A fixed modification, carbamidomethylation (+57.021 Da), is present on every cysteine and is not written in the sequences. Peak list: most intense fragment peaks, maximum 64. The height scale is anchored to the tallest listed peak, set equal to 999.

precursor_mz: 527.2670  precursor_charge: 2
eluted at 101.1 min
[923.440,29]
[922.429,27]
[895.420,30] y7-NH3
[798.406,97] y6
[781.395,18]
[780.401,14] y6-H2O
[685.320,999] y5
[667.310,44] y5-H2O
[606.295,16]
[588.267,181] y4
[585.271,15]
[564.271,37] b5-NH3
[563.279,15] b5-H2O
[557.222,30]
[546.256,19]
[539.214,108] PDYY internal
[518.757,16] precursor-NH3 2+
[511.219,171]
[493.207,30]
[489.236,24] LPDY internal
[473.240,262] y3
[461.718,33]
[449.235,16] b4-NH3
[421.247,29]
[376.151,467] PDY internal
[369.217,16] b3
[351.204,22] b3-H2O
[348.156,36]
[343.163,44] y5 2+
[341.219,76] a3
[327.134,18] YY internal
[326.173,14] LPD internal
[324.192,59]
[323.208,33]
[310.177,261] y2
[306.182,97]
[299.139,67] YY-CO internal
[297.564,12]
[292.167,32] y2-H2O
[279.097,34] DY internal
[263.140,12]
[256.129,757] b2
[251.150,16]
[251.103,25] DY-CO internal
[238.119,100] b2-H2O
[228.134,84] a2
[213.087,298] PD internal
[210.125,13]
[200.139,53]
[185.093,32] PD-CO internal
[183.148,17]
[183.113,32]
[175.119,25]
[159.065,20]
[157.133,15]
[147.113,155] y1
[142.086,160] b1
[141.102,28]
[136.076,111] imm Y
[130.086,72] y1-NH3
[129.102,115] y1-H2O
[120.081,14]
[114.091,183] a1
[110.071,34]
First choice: (+27.99)-LNLPDYYK
Assignment confidence: high
Monoisotopic mass: 1052.5179 Da | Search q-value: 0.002 | Protein: Bromodomain-containing protein 4 (BRD4, O60885) | Protein positions: 92-99 | Protein's organism: Homo sapiens | Precursor neutral mass: 1052.519 Da | Order not fixed by the main ion series: none

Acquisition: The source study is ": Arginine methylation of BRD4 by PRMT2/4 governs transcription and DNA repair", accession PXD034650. Source species: Homo sapiens. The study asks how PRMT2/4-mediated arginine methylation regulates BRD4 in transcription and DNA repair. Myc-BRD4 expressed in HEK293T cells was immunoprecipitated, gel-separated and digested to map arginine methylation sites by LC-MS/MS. Recorded for this sample: strain: HEK293T; material: Myc-BRD4 immunoprecipitate gel band; genotype: overexpression of Myc-BRD4. Enzymatic digestion was performed using trypsin. Mass spectrometer: Orbitrap Fusion Lumos. Fragmentation method: HCD.